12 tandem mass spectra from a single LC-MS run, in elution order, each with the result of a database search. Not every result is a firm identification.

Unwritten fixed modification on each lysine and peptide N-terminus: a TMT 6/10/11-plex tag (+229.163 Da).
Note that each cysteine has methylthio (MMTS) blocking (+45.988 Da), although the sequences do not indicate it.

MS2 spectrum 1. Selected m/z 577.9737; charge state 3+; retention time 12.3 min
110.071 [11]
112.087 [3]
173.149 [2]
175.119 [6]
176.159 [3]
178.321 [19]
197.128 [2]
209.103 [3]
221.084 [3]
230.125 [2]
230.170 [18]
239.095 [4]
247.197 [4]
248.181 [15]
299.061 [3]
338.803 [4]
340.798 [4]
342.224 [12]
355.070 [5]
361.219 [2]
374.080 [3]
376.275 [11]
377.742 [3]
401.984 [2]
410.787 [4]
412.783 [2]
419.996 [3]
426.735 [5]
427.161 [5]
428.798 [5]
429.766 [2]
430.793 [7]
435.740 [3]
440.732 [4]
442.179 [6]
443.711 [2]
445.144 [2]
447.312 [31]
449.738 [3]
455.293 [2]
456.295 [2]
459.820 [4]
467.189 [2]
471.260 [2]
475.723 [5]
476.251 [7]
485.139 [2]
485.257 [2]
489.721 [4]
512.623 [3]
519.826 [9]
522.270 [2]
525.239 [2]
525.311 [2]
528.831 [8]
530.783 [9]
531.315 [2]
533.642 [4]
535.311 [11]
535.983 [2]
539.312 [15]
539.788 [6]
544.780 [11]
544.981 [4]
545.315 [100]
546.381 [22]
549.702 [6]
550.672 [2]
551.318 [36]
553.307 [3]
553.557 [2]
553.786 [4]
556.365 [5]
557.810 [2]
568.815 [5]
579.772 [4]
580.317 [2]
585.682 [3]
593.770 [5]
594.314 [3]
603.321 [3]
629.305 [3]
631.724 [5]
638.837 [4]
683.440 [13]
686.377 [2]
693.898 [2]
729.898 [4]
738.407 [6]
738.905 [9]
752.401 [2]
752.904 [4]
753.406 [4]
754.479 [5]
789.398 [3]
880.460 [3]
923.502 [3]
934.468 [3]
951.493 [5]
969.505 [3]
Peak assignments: 110.071 imm H, 112.087 imm R-NH3, 209.103 internal HA, 230.170 cleaved tag, 342.224 y4 2+, 376.275 y1, 377.742 y5 2+, 440.732 b7-H3PO4 2+, 447.312 y2, 476.251 b8-H3PO4 2+, 489.721 b7 2+, 525.239 b8 2+, 544.780 b9-H3PO4 2+, 545.315 precursor-H3PO4 3+, 546.381 y3, 593.770 b9 2+, 594.314 b10-H3PO4 2+, 683.440 y4, 686.377 b5-H3PO4, 754.479 y5, 880.460 b7-H3PO4, 951.493 b8-H3PO4
First choice: GRSSS(ph)GHAHVAK
Confidence in the match: 40%
Next best: GRS(ph)SSGHAHVAK (35%); GRSS(ph)SGHAHVAK (20%)
The peaks do not settle the modification site.
Source protein: Aspartate-beta-hydroxylase (Asph, A2AL78); Residues: 226-237

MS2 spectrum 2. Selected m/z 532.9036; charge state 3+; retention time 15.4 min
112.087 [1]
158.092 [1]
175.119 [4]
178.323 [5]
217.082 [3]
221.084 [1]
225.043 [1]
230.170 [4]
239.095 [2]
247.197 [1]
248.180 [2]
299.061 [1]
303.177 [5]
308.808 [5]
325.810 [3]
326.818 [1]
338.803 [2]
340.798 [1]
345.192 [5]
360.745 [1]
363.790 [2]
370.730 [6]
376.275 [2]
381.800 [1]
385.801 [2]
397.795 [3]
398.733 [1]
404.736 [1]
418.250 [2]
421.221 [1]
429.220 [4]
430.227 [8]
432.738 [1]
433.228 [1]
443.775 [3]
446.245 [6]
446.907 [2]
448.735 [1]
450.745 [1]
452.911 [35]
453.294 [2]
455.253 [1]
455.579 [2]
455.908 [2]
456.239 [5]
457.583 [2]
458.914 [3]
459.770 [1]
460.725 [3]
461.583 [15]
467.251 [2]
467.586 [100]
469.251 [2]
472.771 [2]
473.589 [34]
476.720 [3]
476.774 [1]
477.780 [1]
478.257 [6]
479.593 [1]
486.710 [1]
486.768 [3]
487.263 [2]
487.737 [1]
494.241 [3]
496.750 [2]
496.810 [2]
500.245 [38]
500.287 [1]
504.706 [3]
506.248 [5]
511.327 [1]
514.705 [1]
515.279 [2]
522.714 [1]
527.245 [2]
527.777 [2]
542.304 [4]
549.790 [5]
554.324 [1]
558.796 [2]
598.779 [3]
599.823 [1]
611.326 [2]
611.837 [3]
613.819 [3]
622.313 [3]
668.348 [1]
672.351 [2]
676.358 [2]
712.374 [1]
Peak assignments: 112.087 imm R-NH3, 158.092 y1-NH3, 175.119 y1, 230.170 cleaved tag, 303.177 y2, 345.192 b4 2+, 418.250 a2, 429.220 y4-H3PO4, 430.227 b6-H3PO4 2+, 446.245 b2, 486.768 b7-H3PO4 2+, 500.245 precursor-H3PO4 3+, 515.279 b8-H3PO4 2+, 527.245 b7-NH3 2+, 542.304 y5-H3PO4, 598.779 b9-H3PO4 2+, 672.351 b4-NH3
First choice: SESRTS(ph)LGS(ph)QR
Confidence in the match: 70%
Next best: SESRT(ph)SLGS(ph)QR (25%)
The peaks do not settle the modification site.
Source protein: Junctophilin-2 (Jph2, Q9ET78); Residues: 226-236

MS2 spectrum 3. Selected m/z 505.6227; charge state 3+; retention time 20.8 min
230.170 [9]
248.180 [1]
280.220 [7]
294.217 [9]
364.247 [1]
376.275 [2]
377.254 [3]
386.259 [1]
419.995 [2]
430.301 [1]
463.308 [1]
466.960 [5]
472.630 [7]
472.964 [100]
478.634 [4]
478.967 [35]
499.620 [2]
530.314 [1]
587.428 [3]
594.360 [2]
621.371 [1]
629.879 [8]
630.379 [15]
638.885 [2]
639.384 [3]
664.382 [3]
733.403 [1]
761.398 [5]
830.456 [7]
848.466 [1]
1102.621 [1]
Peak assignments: 230.170 cleaved tag, 294.217 b1 2+, 376.275 y1, 377.254 b3-H3PO4 2+, 463.308 y2, 472.964 precursor-H3PO4 3+, 499.620 precursor-H2O 3+, 587.428 b1, 664.382 y5, 733.403 y6-H3PO4, 830.456 y7-H3PO4
First choice: KPS(ph)GGSSK
Confidence in the match: 95%
Modified residues: phosphorylation on S3; Formula: C54[13C]12H115N13[15N]3O21P; Source protein: General transcription factor IIF subunit 1 (Gtf2f1, Q3THK3); Residues: 375-382

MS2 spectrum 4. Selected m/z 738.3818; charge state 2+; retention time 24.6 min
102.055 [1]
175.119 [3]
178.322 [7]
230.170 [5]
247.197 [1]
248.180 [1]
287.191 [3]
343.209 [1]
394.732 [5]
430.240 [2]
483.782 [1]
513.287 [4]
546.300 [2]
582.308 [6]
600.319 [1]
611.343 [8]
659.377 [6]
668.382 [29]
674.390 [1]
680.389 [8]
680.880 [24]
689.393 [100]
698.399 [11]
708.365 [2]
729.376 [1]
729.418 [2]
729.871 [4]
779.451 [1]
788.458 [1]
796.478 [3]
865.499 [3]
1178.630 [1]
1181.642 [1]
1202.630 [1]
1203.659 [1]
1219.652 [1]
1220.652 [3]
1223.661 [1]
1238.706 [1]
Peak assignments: 102.055 imm E, 175.119 y1, 230.170 cleaved tag, 287.191 b1, 343.209 y3, 430.240 y4, 513.287 b3, 546.300 y10-H3PO4 2+, 582.308 b4-H3PO4, 689.393 precursor-H3PO4 2+, 729.376 precursor-H2O 2+, 729.871 precursor-NH3 2+, 779.451 y7-NH3, 796.478 y7, 865.499 y8-H3PO4, 1203.659 b10-H3PO4
First choice: GPES(ph)PLRSPAR
Confidence in the match: 98%
Modified residues: phosphorylation on S4; Formula: C57[13C]4H104N18[15N]O21P; Source protein: Junction-mediating and -regulatory protein (Jmy, Q9QXM1); Residues: 127-137

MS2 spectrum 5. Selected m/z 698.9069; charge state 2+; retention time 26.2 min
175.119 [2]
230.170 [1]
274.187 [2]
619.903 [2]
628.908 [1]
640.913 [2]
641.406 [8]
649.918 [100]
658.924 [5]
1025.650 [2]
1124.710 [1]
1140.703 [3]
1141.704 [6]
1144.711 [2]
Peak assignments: 175.119 y1, 230.170 cleaved tag, 274.187 y2, 649.918 precursor-H3PO4 2+, 1025.650 b5-H3PO4, 1124.710 b6-H3PO4
First choice: QKQIS(ph)VR
Confidence in the match: 90%
Modified residues: phosphorylation on S5; Formula: C52[13C]8H108N15[15N]2O18P; Source protein: Glycogen phosphorylase, brain form (Pygb, Q8CI94); Residues: 11-17

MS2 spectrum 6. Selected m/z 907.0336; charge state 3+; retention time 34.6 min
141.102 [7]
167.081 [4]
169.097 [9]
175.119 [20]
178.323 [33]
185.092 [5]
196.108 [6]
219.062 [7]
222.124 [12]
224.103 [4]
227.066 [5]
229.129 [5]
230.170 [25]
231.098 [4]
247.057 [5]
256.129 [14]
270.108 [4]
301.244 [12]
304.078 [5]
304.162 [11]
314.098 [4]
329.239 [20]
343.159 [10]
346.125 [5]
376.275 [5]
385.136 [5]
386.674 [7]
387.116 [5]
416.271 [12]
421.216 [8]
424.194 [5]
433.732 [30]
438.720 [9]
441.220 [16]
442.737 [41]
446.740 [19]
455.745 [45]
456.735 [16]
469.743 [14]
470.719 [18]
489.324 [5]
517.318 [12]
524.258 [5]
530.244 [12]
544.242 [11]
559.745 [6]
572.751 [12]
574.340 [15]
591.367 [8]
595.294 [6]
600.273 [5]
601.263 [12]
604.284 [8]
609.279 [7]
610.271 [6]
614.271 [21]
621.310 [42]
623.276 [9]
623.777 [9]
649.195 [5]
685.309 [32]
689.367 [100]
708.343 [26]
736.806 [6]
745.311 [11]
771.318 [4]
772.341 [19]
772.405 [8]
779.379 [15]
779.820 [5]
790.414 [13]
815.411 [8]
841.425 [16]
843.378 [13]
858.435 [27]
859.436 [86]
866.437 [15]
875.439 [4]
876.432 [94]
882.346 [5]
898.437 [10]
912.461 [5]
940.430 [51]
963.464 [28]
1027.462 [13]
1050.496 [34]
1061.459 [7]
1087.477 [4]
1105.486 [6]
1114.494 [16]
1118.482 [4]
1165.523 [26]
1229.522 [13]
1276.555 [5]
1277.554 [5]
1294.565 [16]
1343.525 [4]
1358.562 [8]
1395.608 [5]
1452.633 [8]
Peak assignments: 175.119 y1, 230.170 cleaved tag, 256.129 internal SPA, 301.244 a1, 304.078 internal PCG, 304.162 y2, 329.239 b1, 343.159 y5 2+, 346.125 internal TED, 386.674 y6 2+, 416.271 b2, 424.194 y3-NH3, 438.720 y8-CH4SO 2+, 441.220 y3, 470.719 y8 2+, 489.324 a3, 517.318 b3, 524.258 y4-CH4SO, 574.340 b4, 621.310 y5-CH4SO, 649.195 internal PCGTED, 685.309 y5, 689.367 b5, 708.343 y6-CH4SO, 772.341 y6, 772.405 b6-H2O, 779.379 y7-CH4SO, 790.414 b6, 843.378 y7, 859.436 b7-H3PO4, 876.432 y8-CH4SO, 940.430 y8, 963.464 y9-CH4SO, 1027.462 y9, 1050.496 y10-CH4SO, 1105.486 b9-H3PO4, 1114.494 y10, 1165.523 y11-CH4SO, 1229.522 y11, 1294.565 y12-CH4SO, 1343.525 b11-H2O, 1358.562 y12, 1395.608 y13-CH4SO, 1452.633 y14-CH4SO
First choice: VSTGDTS(ph)PCGTEDSSPASPM(ox)HER
Confidence in the match: 95%
Modified residues: phosphorylation on S7 and oxidation on M20; Formula: C101[13C]4H169N29[15N]O46PS3

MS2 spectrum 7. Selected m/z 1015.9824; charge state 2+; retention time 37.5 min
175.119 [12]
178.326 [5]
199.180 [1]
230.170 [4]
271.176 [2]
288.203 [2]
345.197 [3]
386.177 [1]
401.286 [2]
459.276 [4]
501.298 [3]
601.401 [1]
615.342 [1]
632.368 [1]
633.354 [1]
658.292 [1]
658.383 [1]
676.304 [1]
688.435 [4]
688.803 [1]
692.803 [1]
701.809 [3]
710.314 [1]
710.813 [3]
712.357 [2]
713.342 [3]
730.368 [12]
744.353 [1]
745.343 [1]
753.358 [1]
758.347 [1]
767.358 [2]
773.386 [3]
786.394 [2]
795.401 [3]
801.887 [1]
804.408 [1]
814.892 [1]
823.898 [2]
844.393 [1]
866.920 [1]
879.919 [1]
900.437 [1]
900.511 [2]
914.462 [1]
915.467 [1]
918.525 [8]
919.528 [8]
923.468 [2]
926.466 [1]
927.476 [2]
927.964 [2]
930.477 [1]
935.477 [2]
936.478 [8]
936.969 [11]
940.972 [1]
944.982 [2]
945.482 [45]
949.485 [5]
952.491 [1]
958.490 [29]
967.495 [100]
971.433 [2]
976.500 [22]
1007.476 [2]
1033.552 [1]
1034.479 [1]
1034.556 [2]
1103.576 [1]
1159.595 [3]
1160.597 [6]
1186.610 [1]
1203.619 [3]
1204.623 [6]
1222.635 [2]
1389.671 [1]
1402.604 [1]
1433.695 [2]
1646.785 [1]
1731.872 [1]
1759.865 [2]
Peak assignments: 175.119 y1, 230.170 cleaved tag, 271.176 y2-NH3, 288.203 y2, 345.197 b1, 401.286 y3, 501.298 b2, 601.401 y5, 615.342 b4, 688.435 y6, 710.314 b12-H3PO4 2+, 712.357 b5-H2O, 713.342 b5-NH3, 730.368 b5, 900.437 b7-H3PO4, 900.511 y8-H2O, 918.525 y8, 919.528 y8 M+1, 1007.476 precursor-NH3 2+, 1033.552 y9, 1203.619 y11-H3PO4
First choice: DRGGDTS(ph)DTESSIIIR
Confidence in the match: 75%
Next best: DRGGDT(ph)SDTESSIIIR (25%)
The peaks do not settle the modification site.
Source protein: Nuclear autoantigen Sp-100 (Sp100, O35892); Residues: 308-323

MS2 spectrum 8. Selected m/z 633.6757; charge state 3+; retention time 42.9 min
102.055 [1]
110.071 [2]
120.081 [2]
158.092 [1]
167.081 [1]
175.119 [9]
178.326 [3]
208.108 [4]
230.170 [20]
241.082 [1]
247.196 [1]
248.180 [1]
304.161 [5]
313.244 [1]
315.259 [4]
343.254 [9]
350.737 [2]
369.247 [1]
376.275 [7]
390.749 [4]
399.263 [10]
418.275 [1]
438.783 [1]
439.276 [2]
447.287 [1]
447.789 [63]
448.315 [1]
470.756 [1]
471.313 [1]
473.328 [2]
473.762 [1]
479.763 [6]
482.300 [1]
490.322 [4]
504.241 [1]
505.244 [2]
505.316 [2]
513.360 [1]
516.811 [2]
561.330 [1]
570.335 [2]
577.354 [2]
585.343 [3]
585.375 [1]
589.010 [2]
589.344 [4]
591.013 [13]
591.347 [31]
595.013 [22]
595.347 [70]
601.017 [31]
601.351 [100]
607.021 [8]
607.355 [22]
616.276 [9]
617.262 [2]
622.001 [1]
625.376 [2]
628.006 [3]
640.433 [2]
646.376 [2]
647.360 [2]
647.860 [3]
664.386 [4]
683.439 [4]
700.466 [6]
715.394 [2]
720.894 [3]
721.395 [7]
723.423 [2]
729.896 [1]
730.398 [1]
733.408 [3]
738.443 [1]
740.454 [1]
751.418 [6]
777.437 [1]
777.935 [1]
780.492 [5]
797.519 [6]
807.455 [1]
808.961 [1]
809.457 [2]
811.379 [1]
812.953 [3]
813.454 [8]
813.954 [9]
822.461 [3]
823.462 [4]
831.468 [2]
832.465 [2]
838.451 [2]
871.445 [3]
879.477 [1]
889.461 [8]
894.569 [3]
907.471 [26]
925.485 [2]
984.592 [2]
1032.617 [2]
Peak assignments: 120.081 imm F, 158.092 y1-NH3, 175.119 y1, 230.170 cleaved tag, 315.259 a1, 343.254 b1, 350.737 y4 2+, 390.749 y5-NH3 2+, 399.263 y5 2+, 439.276 y6-NH3 2+, 447.789 y6 2+, 482.300 y7-H3PO4 2+, 490.322 b2, 577.354 b3, 601.017 precursor-H3PO4 3+, 628.006 precursor-NH3 3+, 646.376 b4-H2O, 664.386 b4, 683.439 y4-NH3, 700.466 y4, 723.423 a5, 729.896 y12-H3PO4 2+, 730.398 y12-H3PO4 2+ M+1, 733.408 b5-H2O, 751.418 b5, 780.492 y5-NH3, 797.519 y5, 838.451 b6, 894.569 y6, 907.471 b7-H3PO4
First choice: LFSSSSS(ph)PPPAKR
Confidence in the match: 99%
Modified residues: phosphorylation on S7; Formula: C76[13C]8H138N19[15N]2O26P; Source protein: C-Jun-amino-terminal kinase-interacting protein 3 (Mapk8ip3, Q9ESN9); Residues: 580-592

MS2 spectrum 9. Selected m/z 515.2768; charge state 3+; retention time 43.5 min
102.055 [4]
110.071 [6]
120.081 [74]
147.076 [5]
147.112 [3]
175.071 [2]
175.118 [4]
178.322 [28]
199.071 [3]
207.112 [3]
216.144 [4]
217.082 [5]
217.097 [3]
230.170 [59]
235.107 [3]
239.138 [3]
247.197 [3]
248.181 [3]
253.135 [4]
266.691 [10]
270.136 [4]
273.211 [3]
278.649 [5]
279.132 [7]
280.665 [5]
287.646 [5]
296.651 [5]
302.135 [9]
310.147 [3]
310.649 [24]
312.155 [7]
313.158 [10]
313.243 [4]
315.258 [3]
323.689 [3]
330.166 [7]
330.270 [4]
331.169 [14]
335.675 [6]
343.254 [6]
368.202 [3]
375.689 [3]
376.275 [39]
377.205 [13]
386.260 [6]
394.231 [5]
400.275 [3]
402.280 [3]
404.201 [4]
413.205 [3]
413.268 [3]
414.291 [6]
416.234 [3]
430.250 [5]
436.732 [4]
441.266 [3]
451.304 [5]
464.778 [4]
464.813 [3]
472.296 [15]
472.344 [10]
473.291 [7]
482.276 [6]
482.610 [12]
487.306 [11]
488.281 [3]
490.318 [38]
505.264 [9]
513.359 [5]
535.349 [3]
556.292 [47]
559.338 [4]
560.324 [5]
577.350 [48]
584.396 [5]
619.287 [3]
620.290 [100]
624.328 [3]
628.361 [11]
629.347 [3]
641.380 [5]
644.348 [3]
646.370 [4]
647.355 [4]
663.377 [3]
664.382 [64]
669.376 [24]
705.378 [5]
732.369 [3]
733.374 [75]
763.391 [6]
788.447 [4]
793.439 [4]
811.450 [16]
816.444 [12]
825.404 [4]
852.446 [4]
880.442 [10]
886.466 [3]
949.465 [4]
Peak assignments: 120.081 imm F, 147.076 internal SS-CO, 175.071 internal SS, 207.112 internal FS-CO, 217.097 internal FS-H2O, 230.170 cleaved tag, 235.107 internal FS, 280.665 y3-NH3 2+, 323.689 y4-H2O 2+, 376.275 y1, 377.205 b1, 441.266 b2-CH4SO, 473.291 y2-NH3, 490.318 y2, 505.264 b2, 556.292 b3-CH4SO, 559.338 y3-H2O, 560.324 y3-NH3, 577.350 y3, 620.290 b3, 646.370 y4-H2O, 647.355 y4-NH3, 664.382 y4, 669.376 b4-CH4SO, 705.378 a4, 733.374 b4, 793.439 y5-H2O, 811.450 y5, 816.444 b5-CH4SO, 852.446 a5, 880.442 b5, 949.465 b6-H2O
First choice: M(ox)QDLFSSNK
Confidence in the match: 99%
Modified residues: oxidation on M1; Formula: C61[13C]8H112N14[15N]2O21S

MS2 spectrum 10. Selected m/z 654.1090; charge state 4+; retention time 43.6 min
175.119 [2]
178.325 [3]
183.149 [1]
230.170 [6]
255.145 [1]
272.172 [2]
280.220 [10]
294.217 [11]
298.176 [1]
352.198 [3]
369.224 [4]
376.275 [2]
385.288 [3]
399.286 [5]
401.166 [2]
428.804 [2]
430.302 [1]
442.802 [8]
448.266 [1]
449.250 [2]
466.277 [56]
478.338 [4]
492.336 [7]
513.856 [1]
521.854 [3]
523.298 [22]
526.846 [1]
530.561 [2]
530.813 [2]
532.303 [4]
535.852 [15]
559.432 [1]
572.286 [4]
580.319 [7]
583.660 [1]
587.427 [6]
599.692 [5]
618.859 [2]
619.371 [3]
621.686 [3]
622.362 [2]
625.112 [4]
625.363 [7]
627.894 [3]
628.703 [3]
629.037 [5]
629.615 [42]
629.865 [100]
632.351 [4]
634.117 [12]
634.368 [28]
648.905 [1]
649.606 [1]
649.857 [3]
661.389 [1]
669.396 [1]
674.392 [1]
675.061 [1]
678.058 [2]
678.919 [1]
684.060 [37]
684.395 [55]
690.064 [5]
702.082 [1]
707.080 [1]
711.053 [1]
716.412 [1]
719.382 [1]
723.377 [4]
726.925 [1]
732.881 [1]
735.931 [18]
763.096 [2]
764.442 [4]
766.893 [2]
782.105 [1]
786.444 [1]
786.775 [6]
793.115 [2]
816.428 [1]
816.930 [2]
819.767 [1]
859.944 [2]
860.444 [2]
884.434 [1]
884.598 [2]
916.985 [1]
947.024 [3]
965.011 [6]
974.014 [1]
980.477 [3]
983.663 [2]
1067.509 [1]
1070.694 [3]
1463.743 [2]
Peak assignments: 175.119 y1, 230.170 cleaved tag, 255.145 y2-NH3, 272.172 y2, 294.217 b1 2+, 298.176 internal PLS, 352.198 y3-NH3, 369.224 y3, 399.286 b3 2+, 401.166 internal PSTD, 442.802 b4 2+, 448.266 y4-H2O, 449.250 y4-NH3, 466.277 y4, 492.336 b5 2+, 523.298 y10-H3PO4 2+, 526.846 b6-H2O 2+, 535.852 b6 2+, 559.432 a1, 572.286 y10 2+, 587.427 b1, 599.692 b13 3+, 627.894 b8 2+, 628.703 b14 3+, 629.037 b14 3+ M+1, 629.615 precursor-H3PO4 4+, 629.865 precursor-H3PO4 4+ M+1, 632.351 y6-H3PO4, 649.606 precursor-H2O 4+, 649.857 precursor-NH3 4+, 719.382 y7-H3PO4, 723.377 y14-H3PO4 2+, 726.925 b10-H2O 2+, 735.931 b10 2+, 764.442 b11 2+, 766.893 y15-H3PO4 2+, 816.428 y16-H3PO4 2+, 816.930 y16-H3PO4 2+ M+1, 859.944 y17-H3PO4 2+, 860.444 y17-H3PO4 2+ M+1, 884.598 b4, 965.011 y19-H3PO4 2+, 983.663 b5, 1070.694 b6
First choice: KPLSVSPSTDGLRSPS(ph)PPPR
Confidence in the match: 75%
Next best: KPLSVSPSTDGLRS(ph)PSPPPR (20%)
The peaks do not settle the modification site.

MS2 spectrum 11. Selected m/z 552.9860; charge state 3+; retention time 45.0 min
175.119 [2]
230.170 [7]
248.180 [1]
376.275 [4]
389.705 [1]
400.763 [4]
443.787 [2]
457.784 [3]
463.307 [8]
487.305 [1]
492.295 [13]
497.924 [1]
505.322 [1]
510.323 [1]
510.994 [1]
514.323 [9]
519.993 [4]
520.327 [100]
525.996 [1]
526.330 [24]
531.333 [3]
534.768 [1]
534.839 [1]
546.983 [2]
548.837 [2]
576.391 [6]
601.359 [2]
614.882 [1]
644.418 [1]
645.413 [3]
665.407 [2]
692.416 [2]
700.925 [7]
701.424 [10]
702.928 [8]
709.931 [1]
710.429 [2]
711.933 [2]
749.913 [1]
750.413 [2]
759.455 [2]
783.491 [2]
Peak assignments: 230.170 cleaved tag, 376.275 y1, 400.763 b5 2+, 457.784 b6 2+, 463.307 y2, 492.295 b7-H3PO4 2+, 520.327 precursor-H3PO4 3+, 531.333 b3, 546.983 precursor-H2O 3+, 548.837 b8-H3PO4 2+, 576.391 y3, 614.882 y9-H3PO4 2+, 644.418 b4, 645.413 y4-H3PO4, 759.455 y5-H3PO4, 783.491 b5-NH3
First choice: TLSLRNS(ph)ISK
Confidence in the match: 99%
Modified residues: phosphorylation on S7; Formula: C63[13C]8H128N17[15N]2O23P; Source protein: Signal-induced proliferation-associated protein 1 (Sipa1, P46062); Residues: 901-910

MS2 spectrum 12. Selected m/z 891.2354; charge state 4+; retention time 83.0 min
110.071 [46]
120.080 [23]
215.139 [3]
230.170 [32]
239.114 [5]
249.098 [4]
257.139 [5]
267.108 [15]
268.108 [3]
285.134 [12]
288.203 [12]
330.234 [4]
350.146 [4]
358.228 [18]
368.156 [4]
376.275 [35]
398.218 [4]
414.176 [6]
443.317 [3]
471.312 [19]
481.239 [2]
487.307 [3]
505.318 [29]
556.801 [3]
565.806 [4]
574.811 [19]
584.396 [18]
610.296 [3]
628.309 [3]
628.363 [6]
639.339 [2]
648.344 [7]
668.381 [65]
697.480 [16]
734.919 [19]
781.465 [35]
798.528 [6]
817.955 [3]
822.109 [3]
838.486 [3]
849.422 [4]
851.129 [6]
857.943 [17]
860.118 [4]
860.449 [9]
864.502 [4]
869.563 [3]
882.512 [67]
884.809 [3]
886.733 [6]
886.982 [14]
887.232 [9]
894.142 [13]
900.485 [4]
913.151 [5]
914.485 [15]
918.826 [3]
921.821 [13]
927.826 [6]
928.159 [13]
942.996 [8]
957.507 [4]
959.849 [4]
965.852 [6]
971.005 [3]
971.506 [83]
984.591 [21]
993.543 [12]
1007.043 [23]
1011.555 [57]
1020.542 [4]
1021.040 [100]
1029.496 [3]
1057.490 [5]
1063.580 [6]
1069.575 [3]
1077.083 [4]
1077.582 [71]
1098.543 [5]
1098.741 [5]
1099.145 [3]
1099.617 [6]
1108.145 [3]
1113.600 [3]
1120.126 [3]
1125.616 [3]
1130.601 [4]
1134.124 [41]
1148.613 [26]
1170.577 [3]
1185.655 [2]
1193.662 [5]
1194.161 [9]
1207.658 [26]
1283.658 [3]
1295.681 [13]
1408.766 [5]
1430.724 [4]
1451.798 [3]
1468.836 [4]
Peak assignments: 110.071 imm H, 120.080 imm F, 215.139 internal LT, 230.170 cleaved tag, 239.114 internal HE-CO, 249.098 internal HE-H2O, 257.139 internal FH-CO, 267.108 internal HE, 285.134 internal FH, 330.234 a1, 350.146 internal HET-H2O, 358.228 b1, 368.156 internal HET, 376.275 y1, 398.218 internal LFH, 414.176 internal FHE, 443.317 a2, 471.312 b2, 481.239 internal HETL, 487.307 y2-H2O, 505.318 y2, 565.806 y7-H2O 2+, 574.811 y7 2+, 584.396 b3, 628.363 b9 2+, 639.339 y8-H2O 2+, 648.344 y8 2+, 668.381 y3, 697.480 b4, 734.919 b11 2+, 781.465 y4, 798.528 b5, 851.129 b21 3+, 857.943 b13 2+, 860.118 y20 3+, 860.449 y20 3+ M+1, 864.502 y5-H2O, 869.563 b6, 882.512 y5, 886.733 precursor-H2O 4+, 886.982 precursor-NH3 4+, 887.232 precursor-NH3 4+ M+1, 894.142 b22 3+, 914.485 b14 2+, 927.826 b23 3+, 928.159 b23 3+ M+1, 942.996 b15 2+, 971.506 b16 2+, 984.591 b7, 993.543 y6-H2O, 1011.555 y6, 1021.040 b17 2+, 1077.582 b18 2+, 1099.617 b8, 1125.616 b19-NH3 2+, 1130.601 y7-H2O, 1134.124 b19 2+, 1148.613 y7, 1207.658 b20 2+, 1295.681 y8, 1408.766 y9, 1451.798 b11-NH3, 1468.836 b11
First choice: QLLLTADDRVNPCIGGVILFHETLYEK
Confidence in the match: 99%
Modified residues: only the fixed ones; Formula: C155[13C]8H263N37[15N]2O45S2; Source protein: Fructose-bisphosphate aldolase (Aldoart1, A6ZI46); Residues: 116-142

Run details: The sample is from Mus musculus. Tissue proteins extracted, trypsin digested, TMT 10-plex labeled and pooled; acetyl-lysine immunoaffinity enrichment, then TiO2 phosphopeptide enrichment of flow-through; 2D nanoLC-MS/MS on Dionex UltiMate 3000 with Orbitrap Fusion Lumos, MS2 quantification. Sample conditions: strain: C57BL/6J; material: quadriceps muscle; extract: TiO2 phosphopeptide enrichment (acetyl-lysine flow-through); sex: female; mixed groups: young, aged, aged + Corylin, pooled reference. Enzyme: trypsin. MS instrument: Orbitrap Fusion Lumos.